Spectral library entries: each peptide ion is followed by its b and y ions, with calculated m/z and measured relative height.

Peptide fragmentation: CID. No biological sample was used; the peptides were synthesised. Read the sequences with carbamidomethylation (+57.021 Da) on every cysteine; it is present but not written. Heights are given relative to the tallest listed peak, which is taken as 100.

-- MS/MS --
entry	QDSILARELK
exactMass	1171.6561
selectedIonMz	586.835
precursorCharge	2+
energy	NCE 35
# M/Z,abundance %,ion
244.09,11,b2
260.20,28,y2
457.24,6,b8++
465.29,78,y8++
513.78,17,b9++
545.34,11,y4
616.38,17,y5
729.46,22,y6
913.47,100,b8
929.58,17,y8
1026.56,17,b9
1044.60,6,y9

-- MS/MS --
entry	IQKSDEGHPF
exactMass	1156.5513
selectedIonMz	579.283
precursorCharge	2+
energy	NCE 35
# M/Z,abundance %,ion
166.09,1,y1
242.15,35,b2
263.14,83,y2
351.18,1,b6++
370.24,6,b3
400.20,3,y3
448.22,7,b8++
457.22,24,y4
458.71,41,y8++
496.74,99,b9++
522.74,22,y9++
572.30,14,b5
586.26,10,y5
701.35,26,b6
758.37,4,b7
788.32,60,y7
895.43,100,b8
916.42,91,y8

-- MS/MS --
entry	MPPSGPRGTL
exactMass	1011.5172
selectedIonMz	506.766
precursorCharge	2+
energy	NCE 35
# M/Z,abundance %,ion
229.10,11,b2
326.15,3,b3
362.18,1,b7++
392.72,50,y8++
413.19,5,b4
441.22,100,b9++
470.21,2,b5
543.32,2,y5
600.35,6,y6
687.38,5,y7
784.43,76,y8
881.48,8,y9